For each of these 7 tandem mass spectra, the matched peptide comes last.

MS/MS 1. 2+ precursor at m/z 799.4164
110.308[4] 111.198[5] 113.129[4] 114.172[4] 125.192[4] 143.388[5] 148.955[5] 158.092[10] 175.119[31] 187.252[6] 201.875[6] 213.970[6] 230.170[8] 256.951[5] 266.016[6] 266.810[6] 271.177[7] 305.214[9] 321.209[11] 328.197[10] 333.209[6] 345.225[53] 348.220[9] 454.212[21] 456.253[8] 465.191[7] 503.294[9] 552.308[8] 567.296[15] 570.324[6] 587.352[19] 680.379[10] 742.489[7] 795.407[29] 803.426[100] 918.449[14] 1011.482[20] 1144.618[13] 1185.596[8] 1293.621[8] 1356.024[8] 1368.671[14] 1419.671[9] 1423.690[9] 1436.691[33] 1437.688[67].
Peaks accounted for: 175.12 (y1 +R) | 345.23 (y3 +GI) | 587.35 (y5 +LE) | 803.43 (y7 +SE) | 918.45 (y8 +D) | 1144.62 (y10 +IL) | 454.21 (b1 +[+304.2071]-C[+45.9877]) | 567.30 (b2 +I) | 680.38 (b3 +L) | 795.41 (b4 +D) | 1011.48 (b6 +SE) | 158.09 (y1-NH3) | 271.18 (y2-NH3) | 328.20 (y3-NH3) | 456.25 (y4-H2O) | 570.32 (y5-NH3) | 305.21 (intact tag)
Plausible peptides:
  [+304.2071]-C[+45.9877]ILDSELEGIR (prob. 90%)
From protein: 2-amino-3-ketobutyrate coenzyme A ligase, mitochondrial (Gcat, O88986)

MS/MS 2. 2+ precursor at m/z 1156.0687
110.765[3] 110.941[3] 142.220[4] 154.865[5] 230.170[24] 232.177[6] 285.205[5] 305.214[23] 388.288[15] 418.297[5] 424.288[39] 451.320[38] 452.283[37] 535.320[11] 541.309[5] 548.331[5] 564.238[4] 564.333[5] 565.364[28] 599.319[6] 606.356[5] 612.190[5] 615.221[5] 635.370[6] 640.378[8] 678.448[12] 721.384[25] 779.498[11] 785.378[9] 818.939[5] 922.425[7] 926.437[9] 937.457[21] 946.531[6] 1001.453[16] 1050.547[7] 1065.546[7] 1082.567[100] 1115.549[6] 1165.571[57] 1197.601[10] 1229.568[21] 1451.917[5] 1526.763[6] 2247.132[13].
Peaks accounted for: 451.32 (y1 +K[+304.2071]) | 565.36 (y2 +N) | 678.45 (y3 +L) | 779.50 (y4 +T) | 1082.57 (y7 +PGC[+45.9877]) | 1197.60 (y8 +D) | 1526.76 (y11 +TDL) | 452.28 (b1 +[+304.2071]-F) | 599.32 (b2 +M[+15.9949]) | 785.38 (b4 +AD) | 1001.45 (b6 +TD) | 1229.57 (b8 +LD) | 1065.55 (y7-NH3) | 535.32 (b2-CH4SO) | 606.36 (b3-CH4SO) | 721.38 (b4-CH4SO) | 937.46 (b6-CH4SO) | 1050.55 (b7-CH4SO) | 1165.57 (b8-CH4SO) | 424.29 (a1) | 305.21 (intact tag)
Plausible peptides:
  [+304.2071]-FM[+15.9949]ADTDLDPGC[+45.9877]TLNK[+304.2071] (prob. 90%)
From protein: Threonine--tRNA ligase 1, cytoplasmic (Tars1, Q9D0R2)

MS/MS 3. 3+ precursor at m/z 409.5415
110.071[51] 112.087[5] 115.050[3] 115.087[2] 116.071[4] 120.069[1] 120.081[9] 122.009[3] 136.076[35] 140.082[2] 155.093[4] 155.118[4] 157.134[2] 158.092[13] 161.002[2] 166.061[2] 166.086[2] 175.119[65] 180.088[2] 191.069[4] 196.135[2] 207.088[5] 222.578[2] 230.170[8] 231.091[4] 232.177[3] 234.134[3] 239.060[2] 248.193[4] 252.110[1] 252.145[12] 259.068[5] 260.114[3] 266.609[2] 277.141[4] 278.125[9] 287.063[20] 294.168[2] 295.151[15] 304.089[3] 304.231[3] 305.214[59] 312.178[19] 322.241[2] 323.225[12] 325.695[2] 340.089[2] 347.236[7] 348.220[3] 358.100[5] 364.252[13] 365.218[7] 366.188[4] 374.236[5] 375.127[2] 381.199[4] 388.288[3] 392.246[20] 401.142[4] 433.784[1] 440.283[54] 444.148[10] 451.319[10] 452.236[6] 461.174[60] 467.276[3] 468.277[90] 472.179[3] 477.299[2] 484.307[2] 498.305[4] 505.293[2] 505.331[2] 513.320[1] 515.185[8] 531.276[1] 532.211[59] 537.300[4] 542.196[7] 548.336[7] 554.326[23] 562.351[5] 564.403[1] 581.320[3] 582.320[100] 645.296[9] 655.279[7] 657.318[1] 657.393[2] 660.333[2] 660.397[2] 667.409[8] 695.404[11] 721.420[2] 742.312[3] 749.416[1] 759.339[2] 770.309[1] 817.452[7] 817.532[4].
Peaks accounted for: 175.12 (y1 +R) | 312.18 (y2 +H) | 461.17 (y3 +C[+45.9877]) | 231.09 (y3++) | 532.21 (y4 +A) | 266.61 (y4++) | 645.30 (y5 +L) | 759.34 (y6 +N) | 468.28 (b1 +[+304.2071]-Y) | 582.32 (b2 +N) | 695.40 (b3 +L) | 158.09 (y1-NH3) | 294.17 (y2-H2O) | 295.15 (y2-NH3) | 444.15 (y3-NH3) | 222.58 (y3-NH3++) | 515.19 (y4-NH3) | 742.31 (y6-NH3) | 749.42 (b4-NH3) | 440.28 (a1) | 554.33 (a2) | 667.41 (a3) | 259.07 (internal C[+45.9877]H-CO) | 287.06 (internal C[+45.9877]H) | 358.10 (internal AC[+45.9877]H) | 110.07 (immonium H) | 112.09 (immonium R-NH3) | 136.08 (immonium Y) | 305.21 (intact tag)
Plausible peptides:
  [+304.2071]-YNLAC[+45.9877]HR (prob. 90%)
From protein: Dual E2 ubiquitin-conjugating enzyme/E3 ubiquitin-protein ligase BIRC6 (Birc6, O88738)

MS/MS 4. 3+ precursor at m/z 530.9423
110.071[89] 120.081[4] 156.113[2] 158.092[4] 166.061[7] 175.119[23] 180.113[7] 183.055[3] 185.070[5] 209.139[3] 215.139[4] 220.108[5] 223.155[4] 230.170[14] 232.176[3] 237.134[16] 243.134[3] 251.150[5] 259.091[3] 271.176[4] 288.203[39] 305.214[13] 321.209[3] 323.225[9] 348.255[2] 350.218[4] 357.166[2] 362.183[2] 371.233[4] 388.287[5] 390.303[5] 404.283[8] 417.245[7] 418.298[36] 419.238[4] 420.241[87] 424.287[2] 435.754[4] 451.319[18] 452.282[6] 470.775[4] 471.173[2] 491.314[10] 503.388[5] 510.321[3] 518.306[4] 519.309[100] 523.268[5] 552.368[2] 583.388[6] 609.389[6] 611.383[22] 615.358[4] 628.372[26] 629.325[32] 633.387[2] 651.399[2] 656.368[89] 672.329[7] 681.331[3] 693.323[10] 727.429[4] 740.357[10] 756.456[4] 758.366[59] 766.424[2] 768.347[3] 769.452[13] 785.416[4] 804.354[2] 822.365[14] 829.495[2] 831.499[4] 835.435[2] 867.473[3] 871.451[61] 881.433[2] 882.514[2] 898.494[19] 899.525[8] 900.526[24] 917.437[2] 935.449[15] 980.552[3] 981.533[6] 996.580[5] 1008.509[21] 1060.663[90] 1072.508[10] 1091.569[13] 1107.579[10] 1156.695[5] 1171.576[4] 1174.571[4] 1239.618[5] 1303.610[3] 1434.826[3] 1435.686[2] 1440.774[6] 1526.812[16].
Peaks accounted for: 175.12 (y1 +R) | 288.20 (y2 +I) | 417.25 (y3 +E) | 693.32 (y5 +M(+15.99)E) | 822.37 (y6 +E) | 935.45 (y7 +L) | 1072.51 (y8 +H) | 1171.58 (y9 +V) | 420.24 (b1 +(+304.21)-D) | 519.31 (b2 +V) | 656.37 (b3 +H) | 769.45 (b4 +L) | 898.49 (b5 +E) | 523.27 (b6++ +M(+15.99)) | 1174.57 (b7 +E) | 1303.61 (b8 +E) | 158.09 (y1-NH3) | 271.18 (y2-NH3) | 629.33 (y5-CH4SO) | 758.37 (y6-CH4SO) | 804.35 (y6-H2O) | 871.45 (y7-CH4SO) | 917.44 (y7-H2O) | 1008.51 (y8-CH4SO) | 1107.58 (y9-CH4SO) | 981.53 (b6-CH4SO) | 1239.62 (b8-CH4SO) | 491.31 (a2) | 628.37 (a3) | 209.14 (internal VH-CO) | 215.14 (internal LE-CO) | 223.16 (internal HL-CO) | 237.13 (internal VH) | 243.13 (internal LE) | 251.15 (internal HL) | 259.09 (internal EE) | 350.22 (internal VHL) | 110.07 (immonium H) | 305.21 (intact tag)
Plausible peptides:
  (+304.21)-DVHLEM(+15.99)EEIR (prob. 99%)
Elemental formula: C61[13C]7H112N16[15N]2O23S; Matched intensity: 65%; From protein: Solute carrier family 2, facilitated glucose transporter member 5 (Slc2a5, Q9WV38); Order not fixed by the main ion series: none

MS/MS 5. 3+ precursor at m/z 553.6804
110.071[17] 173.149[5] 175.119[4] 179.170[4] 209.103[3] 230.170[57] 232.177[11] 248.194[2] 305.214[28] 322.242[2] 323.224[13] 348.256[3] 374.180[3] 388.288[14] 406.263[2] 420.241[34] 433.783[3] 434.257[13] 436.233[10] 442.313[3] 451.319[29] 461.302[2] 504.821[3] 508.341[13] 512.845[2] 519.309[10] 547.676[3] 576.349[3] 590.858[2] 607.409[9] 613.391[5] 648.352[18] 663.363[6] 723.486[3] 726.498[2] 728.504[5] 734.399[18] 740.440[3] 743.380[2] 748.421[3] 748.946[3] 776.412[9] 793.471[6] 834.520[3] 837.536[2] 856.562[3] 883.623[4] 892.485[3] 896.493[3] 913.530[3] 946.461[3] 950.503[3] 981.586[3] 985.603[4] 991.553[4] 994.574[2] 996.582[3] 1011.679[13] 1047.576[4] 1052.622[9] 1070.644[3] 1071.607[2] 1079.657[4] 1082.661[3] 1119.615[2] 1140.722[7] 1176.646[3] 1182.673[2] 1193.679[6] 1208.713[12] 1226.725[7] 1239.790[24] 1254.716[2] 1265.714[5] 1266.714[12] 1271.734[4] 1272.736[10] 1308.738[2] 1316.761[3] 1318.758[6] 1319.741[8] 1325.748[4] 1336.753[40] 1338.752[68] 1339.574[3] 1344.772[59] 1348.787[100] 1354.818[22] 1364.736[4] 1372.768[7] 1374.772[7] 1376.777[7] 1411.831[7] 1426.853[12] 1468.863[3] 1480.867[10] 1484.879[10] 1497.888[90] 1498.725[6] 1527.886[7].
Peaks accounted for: 451.32 (y1 +K(+304.21)) | 508.34 (y2 +G) | 607.41 (y3 +V) | 793.47 (y5 +GE) | 613.39 (y6++ +K(+304.21)) | 434.26 (b1 +(+304.21)-E) | 433.78 (b2++ +K(+304.21)) | 1052.62 (b4 +GE) | 576.35 (b5++ +V) | 1208.71 (b6 +G) | 406.26 (a1) | 547.68 (parent-H2O+++) | 305.21 (intact tag)
Plausible peptides:
  (+304.21)-EK(+304.21)GEVGK(+304.21) (prob. 90%)
Elemental formula: C55[13C]21H130N12[15N]6O21; Matched intensity: 13%; From protein: Rab3 GTPase-activating protein catalytic subunit (Rab3gap1, Q80UJ7); Order not fixed by the main ion series: G3-E4

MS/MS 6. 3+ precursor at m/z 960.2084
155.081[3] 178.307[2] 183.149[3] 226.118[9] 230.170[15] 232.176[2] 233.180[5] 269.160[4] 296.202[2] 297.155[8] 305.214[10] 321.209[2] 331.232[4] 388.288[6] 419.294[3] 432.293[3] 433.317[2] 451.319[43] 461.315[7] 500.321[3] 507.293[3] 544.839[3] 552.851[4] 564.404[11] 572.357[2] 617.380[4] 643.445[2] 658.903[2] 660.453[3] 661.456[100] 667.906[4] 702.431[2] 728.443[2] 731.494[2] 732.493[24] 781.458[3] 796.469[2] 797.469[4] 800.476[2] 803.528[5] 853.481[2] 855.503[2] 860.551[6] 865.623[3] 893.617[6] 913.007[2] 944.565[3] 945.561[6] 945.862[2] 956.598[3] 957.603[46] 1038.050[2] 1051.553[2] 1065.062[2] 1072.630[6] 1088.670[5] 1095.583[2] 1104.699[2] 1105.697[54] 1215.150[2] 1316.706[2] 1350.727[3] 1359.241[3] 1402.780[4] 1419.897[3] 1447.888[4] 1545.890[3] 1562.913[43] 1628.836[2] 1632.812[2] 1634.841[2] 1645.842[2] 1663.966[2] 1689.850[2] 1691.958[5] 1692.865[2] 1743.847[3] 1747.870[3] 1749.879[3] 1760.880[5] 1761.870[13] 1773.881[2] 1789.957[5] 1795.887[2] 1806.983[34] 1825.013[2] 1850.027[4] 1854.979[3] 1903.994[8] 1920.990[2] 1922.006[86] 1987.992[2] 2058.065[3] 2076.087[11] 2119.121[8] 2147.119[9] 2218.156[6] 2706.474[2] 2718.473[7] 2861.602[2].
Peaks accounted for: 451.32 (y1 +K(+304.21)) | 564.40 (y2 +L) | 661.46 (y3 +P) | 331.23 (y3++) | 732.49 (y4 +A) | 803.53 (y5 +A) | 860.55 (y6 +G) | 957.60 (y7 +P) | 1072.63 (y8 +D) | 1316.71 (y10 +ED) | 461.32 (b1 +(+304.21)-R) | 893.62 (b2 +K(+304.21)) | 1105.70 (b4 +PD) | 617.38 (b5++ +Q) | 667.91 (b6++ +T) | 1447.89 (b7 +L) | 1562.91 (b8 +D) | 1691.96 (b9 +E) | 1806.98 (b10 +D) | 1922.01 (b11 +D) | 2076.09 (b13 +PG) | 2147.12 (b14 +A) | 2218.16 (b15 +A) | 643.45 (y3-H2O) | 1628.84 (y13-NH3) | 1088.67 (b4-NH3) | 544.84 (b4-NH3++) | 658.90 (b6-H2O++) | 1545.89 (b8-NH3) | 1789.96 (b10-NH3) | 1903.99 (b11-H2O) | 2058.07 (b13-H2O) | 1065.06 (b14-H2O++) | 433.32 (a1) | 865.62 (a2) | 1419.90 (a7) | 1663.97 (a9) | 2119.12 (a14) | 155.08 (internal PG) | 226.12 (internal PGA) | 297.16 (internal PGAA) | 507.29 (internal PGAAPL) | 305.21 (intact tag)
Plausible peptides:
  (+304.21)-RK(+304.21)PDQTLDEDDPGAAPLK(+304.21) (prob. 99%)
Elemental formula: C107[13C]21H211N27[15N]6O40; Matched intensity: 77%; From protein: Basigin (Bsg, P18572); Order not fixed by the main ion series: P3-D4

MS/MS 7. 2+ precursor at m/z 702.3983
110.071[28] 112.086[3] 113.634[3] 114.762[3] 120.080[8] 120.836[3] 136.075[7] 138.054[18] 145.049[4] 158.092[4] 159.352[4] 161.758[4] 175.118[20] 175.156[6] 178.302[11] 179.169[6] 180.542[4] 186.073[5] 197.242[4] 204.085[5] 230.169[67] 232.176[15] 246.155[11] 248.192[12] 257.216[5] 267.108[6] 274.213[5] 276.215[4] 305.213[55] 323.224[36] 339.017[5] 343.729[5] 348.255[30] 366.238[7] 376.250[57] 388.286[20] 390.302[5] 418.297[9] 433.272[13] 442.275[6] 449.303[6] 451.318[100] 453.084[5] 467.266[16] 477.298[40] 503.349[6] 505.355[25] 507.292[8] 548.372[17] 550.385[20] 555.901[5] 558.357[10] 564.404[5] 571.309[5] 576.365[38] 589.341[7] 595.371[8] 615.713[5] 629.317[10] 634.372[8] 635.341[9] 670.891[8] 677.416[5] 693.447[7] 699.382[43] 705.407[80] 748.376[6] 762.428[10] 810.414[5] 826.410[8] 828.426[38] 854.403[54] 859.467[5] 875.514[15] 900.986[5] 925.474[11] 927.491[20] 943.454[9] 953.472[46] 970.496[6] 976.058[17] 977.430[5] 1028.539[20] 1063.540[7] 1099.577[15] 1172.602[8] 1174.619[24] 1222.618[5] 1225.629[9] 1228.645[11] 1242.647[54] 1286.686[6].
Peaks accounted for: 451.32 (y1 +K[+304.2071]) | 550.39 (y2 +V) | 699.38 (y3 +C[+45.9877]) | 828.43 (y4 +E) | 927.49 (y5 +V) | 1028.54 (y6 +T) | 376.25 (b1 +[+304.2071]-A) | 477.30 (b2 +T) | 576.37 (b3 +V) | 705.41 (b4 +E) | 854.40 (b5 +C[+45.9877]) | 953.47 (b6 +V) | 810.41 (y4-H2O) | 558.36 (b3-H2O) | 348.26 (a1) | 449.30 (a2) | 548.37 (a3) | 677.42 (a4) | 826.41 (a5) | 925.47 (a6) | 305.21 (intact tag)
Plausible peptides:
  [+304.2071]-ATVEC[+45.9877]VK[+304.2071] (prob. 90%)
From protein: Cold shock domain-containing protein E1 (Csde1, Q91W50)

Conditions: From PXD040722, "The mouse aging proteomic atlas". The sample was obtained from Mus musculus. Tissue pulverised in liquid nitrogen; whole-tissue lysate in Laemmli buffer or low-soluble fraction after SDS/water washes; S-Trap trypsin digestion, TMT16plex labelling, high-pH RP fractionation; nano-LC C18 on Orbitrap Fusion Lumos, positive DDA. Digestion protease: trypsin. Mass spectrometer used: Orbitrap Fusion Lumos.